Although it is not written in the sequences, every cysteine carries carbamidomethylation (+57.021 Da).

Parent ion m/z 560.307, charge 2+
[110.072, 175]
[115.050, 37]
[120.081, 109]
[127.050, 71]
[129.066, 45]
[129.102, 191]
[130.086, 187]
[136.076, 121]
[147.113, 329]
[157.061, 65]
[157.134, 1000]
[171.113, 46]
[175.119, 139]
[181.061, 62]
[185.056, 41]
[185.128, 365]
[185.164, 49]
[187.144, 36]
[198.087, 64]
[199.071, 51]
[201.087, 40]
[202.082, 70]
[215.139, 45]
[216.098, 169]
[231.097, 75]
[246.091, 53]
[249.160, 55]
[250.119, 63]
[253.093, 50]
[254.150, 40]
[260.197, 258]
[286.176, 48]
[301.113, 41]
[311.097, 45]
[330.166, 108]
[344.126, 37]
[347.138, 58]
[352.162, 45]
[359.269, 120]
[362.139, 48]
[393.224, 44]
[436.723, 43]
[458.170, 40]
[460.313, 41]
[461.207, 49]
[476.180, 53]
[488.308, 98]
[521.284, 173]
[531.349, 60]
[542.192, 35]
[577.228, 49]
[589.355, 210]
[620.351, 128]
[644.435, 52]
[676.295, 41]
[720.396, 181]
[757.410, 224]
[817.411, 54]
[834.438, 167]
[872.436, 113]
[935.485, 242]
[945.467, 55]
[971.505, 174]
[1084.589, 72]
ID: ALTNMTEVLK
Estimated probability: 99%
Lower-ranked matches: n/a
PTMs: none
Elemental formula: C48H86N12O16S
Calculated mass: 1118.6005 Da
Backbone bonds with an ion: 8 of 9
Precursor neutral mass: 1118.599 Da
Peak labels:
y1 +K	147.113
y2 +L	260.197
y3 +V	359.269
y4 +E	488.308
y5 +T	589.355
y6 +M	720.396
y7 +N	834.438
y8 +T	935.485
b2 +AL	185.128
b3 +T	286.176
y1-H2O	129.102
y1-NH3	130.086
y7-NH3	817.411
a2	157.134
int LT-CO	187.144
int TN-H2O	198.087
int LT	215.139
int TN	216.098
int TE	231.097
int NM	246.091
int TEV	330.166
int MTE-H2O	344.126
int TNM	347.138
int MTE	362.139
int MTEV	461.207
int NMTE	476.180

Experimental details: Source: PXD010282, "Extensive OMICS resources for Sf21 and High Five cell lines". Organisms in this study: Spodoptera frugiperda and Trichoplusia ni. Sample details: strain: Sf21; material: cells; extract: tryptic peptides, high pH reversed-phase prefractionated; method: MaxQuant Andromeda peak list, HCD FTMS. Proteins were digested with trypsin. Processing: isotope clusters collapsed and converted to charge 1; other peaks left as measured.